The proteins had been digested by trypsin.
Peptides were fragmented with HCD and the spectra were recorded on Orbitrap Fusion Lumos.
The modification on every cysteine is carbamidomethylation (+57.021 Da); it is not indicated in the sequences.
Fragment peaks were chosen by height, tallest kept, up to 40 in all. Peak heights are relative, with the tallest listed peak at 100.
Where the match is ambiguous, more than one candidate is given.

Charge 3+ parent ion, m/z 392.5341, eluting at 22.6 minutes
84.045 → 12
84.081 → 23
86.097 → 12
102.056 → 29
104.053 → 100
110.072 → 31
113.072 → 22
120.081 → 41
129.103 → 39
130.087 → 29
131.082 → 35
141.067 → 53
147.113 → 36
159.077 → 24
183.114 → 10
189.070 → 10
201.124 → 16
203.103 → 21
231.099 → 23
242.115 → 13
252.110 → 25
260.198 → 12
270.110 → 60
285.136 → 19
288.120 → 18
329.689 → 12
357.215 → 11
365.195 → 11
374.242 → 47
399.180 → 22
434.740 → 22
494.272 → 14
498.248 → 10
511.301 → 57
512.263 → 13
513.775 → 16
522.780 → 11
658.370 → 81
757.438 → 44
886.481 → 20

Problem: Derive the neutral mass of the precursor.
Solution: In daltons, 1174.580, from (m/z − 1.00728) × 3.

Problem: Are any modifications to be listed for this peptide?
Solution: No modifications to list.

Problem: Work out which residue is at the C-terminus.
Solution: It is lysine (K).

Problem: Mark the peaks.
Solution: 84.045 immonium E-H2O | 84.081 immonium K-NH3 | 86.097 immonium L/I | 102.056 immonium E | 104.053 immonium M | 110.072 immonium H | 120.081 immonium F | 129.103 y1-H2O | 130.087 y1-NH3 | 131.082 int GT-CO | 141.067 int GT-H2O | 147.113 y1 | 159.077 int GT | 189.070 b2 | 203.103 int TE-CO | 231.099 int TE | 252.110 int HN | 260.198 y2 | 270.110 int GTE-H2O | 285.136 int FH | 288.120 int GTE | 329.689 y5++ | 357.215 y3-NH3 | 365.195 int HNL | 374.242 y3 | 399.180 int FHN | 434.740 y7-H2O++ | 494.272 y8++ | 498.248 int VFHN | 511.301 y4 | 512.263 int FHNL | 513.775 y9-H2O++ | 522.780 y9++ | 658.370 y5 | 757.438 y6 | 886.481 y7

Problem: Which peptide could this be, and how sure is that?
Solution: MGTEVFHNLK [99%]

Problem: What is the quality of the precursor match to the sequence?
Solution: From the calculated m/z, 392.5341, an error of 0.0 ppm follows.